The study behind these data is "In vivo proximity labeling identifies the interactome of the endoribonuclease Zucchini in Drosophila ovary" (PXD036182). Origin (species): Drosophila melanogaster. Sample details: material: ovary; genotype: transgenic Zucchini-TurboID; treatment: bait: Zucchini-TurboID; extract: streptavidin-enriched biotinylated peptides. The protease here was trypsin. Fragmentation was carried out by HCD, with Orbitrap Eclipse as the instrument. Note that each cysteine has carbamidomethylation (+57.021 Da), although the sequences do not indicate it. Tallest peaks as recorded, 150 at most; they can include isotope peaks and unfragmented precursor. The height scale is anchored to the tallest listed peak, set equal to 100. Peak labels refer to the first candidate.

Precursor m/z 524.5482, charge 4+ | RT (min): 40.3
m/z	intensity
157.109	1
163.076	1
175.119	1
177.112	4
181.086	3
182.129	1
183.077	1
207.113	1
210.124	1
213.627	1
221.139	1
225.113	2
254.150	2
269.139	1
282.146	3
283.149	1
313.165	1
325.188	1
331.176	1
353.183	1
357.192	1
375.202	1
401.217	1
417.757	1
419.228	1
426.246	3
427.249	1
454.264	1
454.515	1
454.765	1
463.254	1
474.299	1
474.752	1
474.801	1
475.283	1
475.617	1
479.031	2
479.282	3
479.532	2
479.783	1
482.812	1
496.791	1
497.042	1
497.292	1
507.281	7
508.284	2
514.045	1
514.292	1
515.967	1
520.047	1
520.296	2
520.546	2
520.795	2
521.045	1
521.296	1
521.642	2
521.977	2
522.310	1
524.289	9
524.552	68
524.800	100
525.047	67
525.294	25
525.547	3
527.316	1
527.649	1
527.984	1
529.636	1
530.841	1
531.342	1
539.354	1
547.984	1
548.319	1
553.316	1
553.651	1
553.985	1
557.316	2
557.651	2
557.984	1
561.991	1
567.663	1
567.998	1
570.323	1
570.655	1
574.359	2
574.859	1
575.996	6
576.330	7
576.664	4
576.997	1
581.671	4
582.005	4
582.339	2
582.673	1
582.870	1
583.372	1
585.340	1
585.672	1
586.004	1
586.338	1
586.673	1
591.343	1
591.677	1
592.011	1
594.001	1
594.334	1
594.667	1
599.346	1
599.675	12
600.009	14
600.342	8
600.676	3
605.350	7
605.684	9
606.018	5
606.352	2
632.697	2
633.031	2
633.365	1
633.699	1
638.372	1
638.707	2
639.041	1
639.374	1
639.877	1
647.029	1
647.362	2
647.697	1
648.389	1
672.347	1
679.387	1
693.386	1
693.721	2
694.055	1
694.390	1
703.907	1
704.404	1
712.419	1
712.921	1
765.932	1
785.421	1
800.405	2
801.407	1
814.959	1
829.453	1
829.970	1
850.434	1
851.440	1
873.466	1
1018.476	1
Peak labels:
  175.12 y1 +R
  426.25 y4 +PPG
  213.63 y4²⁺
  482.81 y8²⁺
  539.35 y9²⁺ +L
  582.87 y10²⁺ +S
  648.39 y11²⁺ +M
  712.42 y12²⁺ +Q
  475.28 y12³⁺
  527.32 y13³⁺ +R
  581.67 y14³⁺ +Y
  605.35 y15³⁺ +A
  454.26 y15⁴⁺
  638.37 y16³⁺ +V
  479.03 y16⁴⁺
  496.79 y17⁴⁺ +A
  183.08 b2 +[-17.0265]-QA
  282.15 b3 +V
  353.18 b4 +A
  672.35 b6 +YR
  800.41 b7 +Q
  1018.48 b9 +MS
  557.32 b14³⁺
  157.11 y1-H2O
  417.76 y7-NH3²⁺
  474.30 y8-NH3²⁺
  530.84 y9-NH3²⁺
  574.36 y10-NH3²⁺
  639.88 y11-NH3²⁺
  703.91 y12-NH3²⁺
  254.15 a3
  325.19 a4
  520.05 parent-H2O⁴⁺
  520.30 parent-NH3⁴⁺
  524.55 parent⁴⁺
  283.15 b3+i
  427.25 y4+i
  454.52 y15⁴⁺+i
  454.77 y15⁴⁺+2i
  474.80 y8-NH3²⁺+i
  475.62 y12³⁺+i
  479.28 y16⁴⁺+i
  479.53 y16⁴⁺+2i
  479.78 y16⁴⁺+3i
  497.04 y17⁴⁺+i
  497.29 y17⁴⁺+2i
  520.55 parent-NH3⁴⁺+i
  520.80 parent-NH3⁴⁺+2i
  521.05 parent-NH3⁴⁺+3i
  524.80 parent⁴⁺+i
  525.05 parent⁴⁺+2i
  525.29 parent⁴⁺+3i
  527.65 y13³⁺+i
  527.98 y13³⁺+2i
  531.34 y9-NH3²⁺+i
  557.65 b14³⁺+i
  557.98 b14³⁺+2i
  574.86 y10-NH3²⁺+i
  582.01 y14³⁺+i
  582.34 y14³⁺+2i
  582.67 y14³⁺+3i
  583.37 y10²⁺+i
  605.68 y15³⁺+i
  606.02 y15³⁺+2i
  606.35 y15³⁺+3i
  638.71 y16³⁺+i
  639.04 y16³⁺+2i
  639.37 y16³⁺+3i
  704.40 y12-NH3²⁺+i
  712.92 y12²⁺+i
  801.41 b7+i
Call: [-17.0265]-QAVAYRQMSLLLRRPPGR [very high]
Modifications: cyclisation to pyroglutamate on the N-terminus; Formula: C92H155N31O23S; Precursor error: +0.2 ppm; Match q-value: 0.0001; Source protein: ATP synthase subunit alpha, mitochondrial (blw, P35381); Precursor neutral mass: 2094.164 Da; Residues the ladder does not order: L11-R14, P15-G17